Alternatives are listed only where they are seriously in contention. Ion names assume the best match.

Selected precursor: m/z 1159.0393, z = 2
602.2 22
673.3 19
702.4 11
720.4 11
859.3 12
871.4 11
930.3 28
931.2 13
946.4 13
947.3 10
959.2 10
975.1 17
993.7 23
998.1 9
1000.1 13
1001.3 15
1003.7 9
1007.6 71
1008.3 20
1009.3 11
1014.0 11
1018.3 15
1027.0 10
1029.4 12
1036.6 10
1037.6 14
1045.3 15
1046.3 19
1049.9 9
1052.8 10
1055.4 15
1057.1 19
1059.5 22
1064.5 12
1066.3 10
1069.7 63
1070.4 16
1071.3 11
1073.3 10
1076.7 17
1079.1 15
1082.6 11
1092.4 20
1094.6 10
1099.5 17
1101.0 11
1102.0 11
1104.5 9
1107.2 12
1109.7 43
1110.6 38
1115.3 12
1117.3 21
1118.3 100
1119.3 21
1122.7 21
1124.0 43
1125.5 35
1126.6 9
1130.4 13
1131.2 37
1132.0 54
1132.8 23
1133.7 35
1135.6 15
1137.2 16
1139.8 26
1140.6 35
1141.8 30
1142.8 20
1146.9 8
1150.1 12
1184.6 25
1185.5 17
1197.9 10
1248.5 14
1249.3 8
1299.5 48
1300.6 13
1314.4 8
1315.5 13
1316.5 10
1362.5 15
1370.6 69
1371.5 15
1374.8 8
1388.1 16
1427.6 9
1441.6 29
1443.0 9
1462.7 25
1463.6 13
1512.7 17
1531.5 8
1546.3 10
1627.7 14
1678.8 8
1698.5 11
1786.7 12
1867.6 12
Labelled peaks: 602.2: y6 | 1069.7: y11 | 1184.6: y12 +D | 1299.5: y13 +D | 1370.6: y14 +A | 1441.6: y15 +A | 1512.7: y16 +A | 1627.7: y17 +D | 1018.3: b9 | 1133.7: b10 +D | 1248.5: b11 +D | 1531.5: b14 +PDA | 1786.7: b17 +LAA | 859.3: b7-NH3 | 930.3: b8-NH3 | 1001.3: b9-NH3 | 1115.3: b10-H2O | 673.3: y7 or b5-NH3 | 1150.1: prec-H2O++ | 931.2: b8-NH3 13C | 1185.5: y12 13C | 1300.6: y13 13C | 1371.5: y14 13C
ID: QVWEFDAAADDPDALAAVDAAR (confidence 0.99)
PTMs: none
Theoretical neutral mass: 2316.0659 Da
Mass error: -0.8 ppm
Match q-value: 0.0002
Neutral mass: 2316.064 Da
Order not shown by the fragments: Q1-F5, P12-A14, L15-A16, V18-R22

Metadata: The peptides result from digestion with trypsin. Method used for fragmentation: CID. Fragment m/z values are accurate only to about 0.5.